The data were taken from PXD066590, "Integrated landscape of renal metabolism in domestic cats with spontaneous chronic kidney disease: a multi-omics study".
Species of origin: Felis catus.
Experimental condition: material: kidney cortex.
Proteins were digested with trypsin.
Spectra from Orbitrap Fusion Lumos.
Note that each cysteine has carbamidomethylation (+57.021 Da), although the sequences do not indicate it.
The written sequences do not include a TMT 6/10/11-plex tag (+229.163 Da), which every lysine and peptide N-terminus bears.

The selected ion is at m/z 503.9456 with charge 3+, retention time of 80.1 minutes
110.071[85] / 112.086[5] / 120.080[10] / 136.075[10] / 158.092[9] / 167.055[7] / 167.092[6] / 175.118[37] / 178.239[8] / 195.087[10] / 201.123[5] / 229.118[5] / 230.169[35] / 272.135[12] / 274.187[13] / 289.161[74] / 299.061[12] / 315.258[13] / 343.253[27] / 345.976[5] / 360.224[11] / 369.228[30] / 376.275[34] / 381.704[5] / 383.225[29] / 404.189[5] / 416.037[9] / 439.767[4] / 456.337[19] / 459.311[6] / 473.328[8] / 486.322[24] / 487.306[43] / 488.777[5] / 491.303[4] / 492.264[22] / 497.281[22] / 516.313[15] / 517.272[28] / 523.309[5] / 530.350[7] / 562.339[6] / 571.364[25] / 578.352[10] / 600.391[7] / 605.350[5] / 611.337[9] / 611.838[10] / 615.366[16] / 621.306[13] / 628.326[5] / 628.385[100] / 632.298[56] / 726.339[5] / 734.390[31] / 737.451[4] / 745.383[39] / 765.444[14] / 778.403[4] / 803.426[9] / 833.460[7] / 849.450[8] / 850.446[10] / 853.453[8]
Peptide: IIN(deam)GHIDLDNR - confident, 99%
PTMs: deamidation on N3 | Calculated monoisotopic mass: 1508.8150 Da | Protein match: E3 UFM1-protein ligase 1 (UFL1, A0ABI7WWA1) | Position in protein: 164-174 | Protein's organism: Felis catus | Precursor neutral mass: 1508.815 Da | Residues the ladder does not order: none
Ion assignments: b4 = 628.385 | H immonium = 110.071 | y2 = 289.161 | y5 = 632.298 | y6 = 745.383 | y1 = 175.118 | tag ion = 230.169 | b5++ = 383.225 | y4 = 517.272 | b1 = 343.253 | b3 = 571.364 | b7++ = 497.281 | b2 = 456.337 | b5 = 765.444 | a1 = 315.258 | y2-NH3 = 272.135 | b9++ isotope = 611.838 | int. GH = 195.087 | b9++ = 611.337 | y1-NH3 = 158.092 | a4 = 600.391 | int. GH-CO = 167.092 | int. IN(deam)-CO = 201.123 | y3 = 404.189 | R-NH3 immonium = 112.086 | int. IN(deam) = 229.118 | b6++ = 439.767 | a5 = 737.451